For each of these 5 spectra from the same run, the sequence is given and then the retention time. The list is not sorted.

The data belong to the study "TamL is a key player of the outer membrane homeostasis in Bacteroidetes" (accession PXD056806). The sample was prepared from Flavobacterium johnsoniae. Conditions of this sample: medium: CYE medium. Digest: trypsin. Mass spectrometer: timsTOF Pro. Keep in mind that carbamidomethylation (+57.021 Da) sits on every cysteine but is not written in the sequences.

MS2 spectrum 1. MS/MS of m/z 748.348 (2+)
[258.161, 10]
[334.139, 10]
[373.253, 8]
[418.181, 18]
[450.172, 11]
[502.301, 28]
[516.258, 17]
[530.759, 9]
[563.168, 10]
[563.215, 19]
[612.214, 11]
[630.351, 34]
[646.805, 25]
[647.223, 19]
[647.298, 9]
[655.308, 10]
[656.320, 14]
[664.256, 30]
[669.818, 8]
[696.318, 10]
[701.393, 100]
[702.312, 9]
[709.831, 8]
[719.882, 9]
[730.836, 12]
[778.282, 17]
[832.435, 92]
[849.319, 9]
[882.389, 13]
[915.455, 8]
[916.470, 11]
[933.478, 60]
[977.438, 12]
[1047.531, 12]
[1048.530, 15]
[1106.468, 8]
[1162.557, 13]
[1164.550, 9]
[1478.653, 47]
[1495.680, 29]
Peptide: ADFDNTMAQEVVR
Chance of being right: 0.99
What each peak is:
ion	m/z
y6	701.393
y7	832.435
y8	933.478
y5	630.351
b6	664.256
precursor	1495.680
y4	502.301
y11-NH3++	646.805
b5	563.215
b6-NH3	647.223
b7-NH3	778.282
y9 isotope	1048.530
y10	1162.557
y9	1047.531
y8-NH3	916.470
b3	334.139
y11++	655.308
b8-NH3	849.319
y3	373.253
y8-H2O	915.455
RT (min): 53.0

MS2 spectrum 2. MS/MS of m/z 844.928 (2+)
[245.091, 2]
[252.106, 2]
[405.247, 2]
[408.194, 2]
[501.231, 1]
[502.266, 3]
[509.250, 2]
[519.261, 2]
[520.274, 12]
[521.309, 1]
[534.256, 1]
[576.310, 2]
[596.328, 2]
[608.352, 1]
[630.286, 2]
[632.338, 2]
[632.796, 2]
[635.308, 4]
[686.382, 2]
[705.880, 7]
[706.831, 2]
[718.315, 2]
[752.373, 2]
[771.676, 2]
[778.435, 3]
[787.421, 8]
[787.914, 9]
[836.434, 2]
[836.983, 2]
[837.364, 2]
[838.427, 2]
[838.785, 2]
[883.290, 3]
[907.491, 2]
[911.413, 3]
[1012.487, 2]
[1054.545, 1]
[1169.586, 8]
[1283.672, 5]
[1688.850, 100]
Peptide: DYKIDFEGISNFIK
Chance of being right: 0.99
What each peak is:
ion	m/z
precursor	1688.850
b4	520.274
y10	1169.586
y13++	787.421
y12++	705.880
b5	635.308
y7	778.435
b7	911.413
b4-H2O	502.266
y9-NH3++	519.261
y8	907.491
b12-NH3++	706.831
b11-H2O++	632.796
y4	521.309
y5	608.352
y9	1054.545
RT (min): 76.9

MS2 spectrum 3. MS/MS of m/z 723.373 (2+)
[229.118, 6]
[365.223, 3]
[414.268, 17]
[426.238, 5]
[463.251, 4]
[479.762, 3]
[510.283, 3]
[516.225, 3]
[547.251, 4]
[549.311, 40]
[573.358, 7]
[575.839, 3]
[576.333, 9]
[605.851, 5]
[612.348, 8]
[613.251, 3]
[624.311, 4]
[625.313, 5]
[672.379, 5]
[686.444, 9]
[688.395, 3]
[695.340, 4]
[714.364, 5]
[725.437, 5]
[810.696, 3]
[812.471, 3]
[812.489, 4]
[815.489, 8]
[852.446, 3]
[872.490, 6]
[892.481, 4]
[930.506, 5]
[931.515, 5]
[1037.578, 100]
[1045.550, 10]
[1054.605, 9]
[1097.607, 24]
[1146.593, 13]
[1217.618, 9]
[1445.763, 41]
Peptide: LDATDDEIIEALK
Chance of being right: 0.99
What each peak is:
ion	m/z
y10	1146.593
y9	1045.550
y6	686.444
y11	1217.618
y7	815.489
y5	573.358
b2	229.118
y8 isotope	931.515
y8	930.506
precursor-H2O++	714.364
b5	516.225
b6-H2O	613.251
RT (min): 71.7

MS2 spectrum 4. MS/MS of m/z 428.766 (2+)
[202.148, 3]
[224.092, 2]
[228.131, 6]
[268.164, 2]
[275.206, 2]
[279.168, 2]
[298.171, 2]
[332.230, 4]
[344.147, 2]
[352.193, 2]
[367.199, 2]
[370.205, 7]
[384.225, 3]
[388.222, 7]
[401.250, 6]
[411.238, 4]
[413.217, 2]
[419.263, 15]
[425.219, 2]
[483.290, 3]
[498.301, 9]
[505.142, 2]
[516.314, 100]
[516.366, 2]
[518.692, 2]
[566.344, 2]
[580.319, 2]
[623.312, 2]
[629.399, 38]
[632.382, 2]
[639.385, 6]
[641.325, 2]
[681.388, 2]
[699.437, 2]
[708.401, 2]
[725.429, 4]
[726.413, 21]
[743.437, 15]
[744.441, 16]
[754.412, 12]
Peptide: INLPSGKK
Chance of being right: 0.99
What each peak is:
ion	m/z
y5	516.314
y6	629.399
y7-NH3	726.413
y4	419.263
y7	743.437
y5-H2O	498.301
internal PSGK	370.205
y4-H2O	401.250
b2	228.131
y7-H2O	725.429
y3	332.230
y2	275.206
RT (min): 14.2

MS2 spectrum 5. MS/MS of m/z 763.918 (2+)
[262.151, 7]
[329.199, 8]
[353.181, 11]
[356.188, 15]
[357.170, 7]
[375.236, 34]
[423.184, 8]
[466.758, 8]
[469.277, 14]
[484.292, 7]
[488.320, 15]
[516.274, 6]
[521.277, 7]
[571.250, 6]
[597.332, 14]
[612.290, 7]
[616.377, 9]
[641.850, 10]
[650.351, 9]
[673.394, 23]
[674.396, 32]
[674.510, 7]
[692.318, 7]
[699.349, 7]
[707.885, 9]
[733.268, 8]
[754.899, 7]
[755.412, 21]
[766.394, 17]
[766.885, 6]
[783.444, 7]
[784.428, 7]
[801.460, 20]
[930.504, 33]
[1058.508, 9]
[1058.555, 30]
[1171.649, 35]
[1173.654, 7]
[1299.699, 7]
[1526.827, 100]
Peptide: LNQLQEQGQILSR
Chance of being right: 0.99
What each peak is:
ion	m/z
precursor	1526.827
y10	1171.649
y3	375.236
y8	930.504
y9	1058.555
y6	673.394
precursor-NH3++	755.412
y7	801.460
b3	356.188
y4	488.320
b4	469.277
b5	597.332
y11-NH3++	641.850
y11++	650.351
y5	616.377
y2	262.151
precursor-H2O++	754.899
y9-NH3++	521.277
y11	1299.699
y7-NH3	784.428
y7-H2O	783.444
RT (min): 44.1